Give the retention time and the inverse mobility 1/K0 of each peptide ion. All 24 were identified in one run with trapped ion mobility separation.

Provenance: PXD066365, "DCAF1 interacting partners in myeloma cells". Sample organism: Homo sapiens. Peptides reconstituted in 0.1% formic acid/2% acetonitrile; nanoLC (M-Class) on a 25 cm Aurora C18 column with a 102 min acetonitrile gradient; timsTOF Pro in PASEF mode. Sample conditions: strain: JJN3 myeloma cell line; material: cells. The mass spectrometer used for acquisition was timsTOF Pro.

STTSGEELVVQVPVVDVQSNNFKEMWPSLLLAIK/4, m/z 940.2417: 114.2 min, 1/K0 1.087
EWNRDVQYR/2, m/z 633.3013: 40.0 min, 1/K0 0.914
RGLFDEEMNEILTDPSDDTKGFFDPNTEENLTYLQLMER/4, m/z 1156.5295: 111.8 min, 1/K0 1.011
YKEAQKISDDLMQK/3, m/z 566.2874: 47.2 min, 1/K0 0.797
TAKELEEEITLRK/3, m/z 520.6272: 52.6 min, 1/K0 0.770
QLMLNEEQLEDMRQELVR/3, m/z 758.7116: 95.2 min, 1/K0 0.958
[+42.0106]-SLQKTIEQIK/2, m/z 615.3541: 66.8 min, 1/K0 0.930
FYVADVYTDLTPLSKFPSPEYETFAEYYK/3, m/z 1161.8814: 110.4 min, 1/K0 1.141
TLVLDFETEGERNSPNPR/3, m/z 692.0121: 72.6 min, 1/K0 0.929
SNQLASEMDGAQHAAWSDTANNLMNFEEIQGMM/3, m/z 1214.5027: 111.1 min, 1/K0 1.151
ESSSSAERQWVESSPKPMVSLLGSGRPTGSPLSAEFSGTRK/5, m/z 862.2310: 88.2 min, 1/K0 1.042
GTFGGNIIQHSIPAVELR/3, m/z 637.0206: 88.5 min, 1/K0 0.851
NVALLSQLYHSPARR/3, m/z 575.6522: 65.9 min, 1/K0 0.817
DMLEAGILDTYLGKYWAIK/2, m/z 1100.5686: 112.0 min, 1/K0 1.326
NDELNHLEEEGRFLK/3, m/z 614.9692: 71.6 min, 1/K0 0.844
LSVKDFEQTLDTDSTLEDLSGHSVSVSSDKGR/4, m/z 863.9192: 95.2 min, 1/K0 1.052
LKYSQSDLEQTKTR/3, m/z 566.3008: 37.9 min, 1/K0 0.828
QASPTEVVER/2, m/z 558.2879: 39.5 min, 1/K0 0.844
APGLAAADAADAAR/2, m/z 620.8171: 49.0 min, 1/K0 0.900
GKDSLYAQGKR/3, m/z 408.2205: 11.4 min, 1/K0 0.726
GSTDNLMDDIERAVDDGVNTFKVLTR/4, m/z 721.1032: 118.5 min, 1/K0 0.915
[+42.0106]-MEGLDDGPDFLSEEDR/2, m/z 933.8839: 102.3 min, 1/K0 1.078
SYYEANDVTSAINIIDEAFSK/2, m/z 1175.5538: 113.1 min, 1/K0 1.254
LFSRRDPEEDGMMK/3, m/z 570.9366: 46.3 min, 1/K0 0.799